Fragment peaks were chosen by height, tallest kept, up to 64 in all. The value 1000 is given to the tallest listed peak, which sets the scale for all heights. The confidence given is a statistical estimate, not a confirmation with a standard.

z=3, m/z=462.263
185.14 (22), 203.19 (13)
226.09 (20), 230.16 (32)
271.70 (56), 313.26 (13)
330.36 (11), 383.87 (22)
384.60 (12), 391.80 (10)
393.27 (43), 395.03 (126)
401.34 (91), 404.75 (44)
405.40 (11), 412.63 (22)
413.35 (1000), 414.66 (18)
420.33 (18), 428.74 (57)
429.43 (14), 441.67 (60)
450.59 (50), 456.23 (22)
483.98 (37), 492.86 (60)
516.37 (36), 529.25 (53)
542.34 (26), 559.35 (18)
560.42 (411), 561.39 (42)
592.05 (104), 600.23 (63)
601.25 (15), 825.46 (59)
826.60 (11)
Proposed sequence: TTK[TMT6plex]PQAQPER
Confidence in the match: 99%
Mods: a TMT 6/10/11-plex tag on K3; Monoisotopic mass: 1383.7673 Da; Explained intensity: 80%; Bonds covered: 5 of 9; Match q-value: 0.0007; From protein: Ferrochelatase, mitochondrial (Fech, P22315); Species: Mus musculus
Labelled peaks:
185.14 (22) b_2-H2O, 203.19 (13) ?
226.09 (20) ?, 230.16 (32) ?
271.70 (56) ?, 313.26 (13) ?
330.36 (11) ?, 383.87 (22) ?
384.60 (12) ?, 391.80 (10) ?
393.27 (43) b_5^2, 395.03 (126) y_8^3
401.34 (91) y_3, 404.75 (44) ?
405.40 (11) ?, 412.63 (22) ?
413.35 (1000) y_7^2, 414.66 (18) ?
420.33 (18) ?, 428.74 (57) ?
429.43 (14) ?, 441.67 (60) ?
450.59 (50) ?, 456.23 (22) ?
483.98 (37) b_7-H2O^2, 492.86 (60) b_7^2
516.37 (36) ?, 529.25 (53) y_4
542.34 (26) b_3-H2O, 559.35 (18) ?
560.42 (411) b_3, 561.39 (42) b_3+i
592.05 (104) y_8^2, 600.23 (63) y_5
601.25 (15) y_5+i, 825.46 (59) y_7
826.60 (11) y_7+i

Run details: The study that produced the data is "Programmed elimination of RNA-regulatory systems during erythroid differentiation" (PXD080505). Organisms in this study: Homo sapiens and Mus musculus. Cleaved with trypsin. Note that fragmentation was by CID. The fragment scans are low resolution (about ±0.5 m/z).